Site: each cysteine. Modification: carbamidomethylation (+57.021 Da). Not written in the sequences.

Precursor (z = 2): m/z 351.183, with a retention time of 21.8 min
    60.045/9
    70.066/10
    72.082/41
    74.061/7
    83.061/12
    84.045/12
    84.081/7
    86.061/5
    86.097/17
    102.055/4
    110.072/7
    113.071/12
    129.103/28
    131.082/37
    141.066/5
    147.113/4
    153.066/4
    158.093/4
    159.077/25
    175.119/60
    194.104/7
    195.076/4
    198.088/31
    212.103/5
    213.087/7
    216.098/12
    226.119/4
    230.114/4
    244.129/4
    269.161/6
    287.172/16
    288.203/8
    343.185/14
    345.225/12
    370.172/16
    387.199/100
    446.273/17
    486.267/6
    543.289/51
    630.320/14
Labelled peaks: 175.12 (y(1) +R), 387.20 (y(3) +DP), 486.27 (y(4) +V), 543.29 (y(5) +G), 159.08 (b(2) +TG), 216.10 (b(3) +G), 158.09 (y(1)-NH3), 370.17 (y(3)-NH3), 141.07 (b(2)-H2O), 198.09 (b(3)-H2O), 74.06 (a(1)), 131.08 (a(2)), 213.09 (int. DP), 70.07 (imm(P)), 72.08 (imm(V))
Top candidate: TGGVDPR
Certainty: 0.70
Also possible: TGGVPDR (0.15); other (0.15)
Two adjacent residues could be the other way round.
Neutral mass: 700.351 Da

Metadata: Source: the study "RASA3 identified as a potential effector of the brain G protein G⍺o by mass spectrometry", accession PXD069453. Sample: Mus musculus. Sample conditions: material: whole brain lysate immunoprecipitate; treatment: anti-Gαo IP, GTPγS; dose: 100 µM nucleotide; extract: gel plug in-gel tryptic digest. The protease here was trypsin. Measured on Q Exactive Plus (HCD).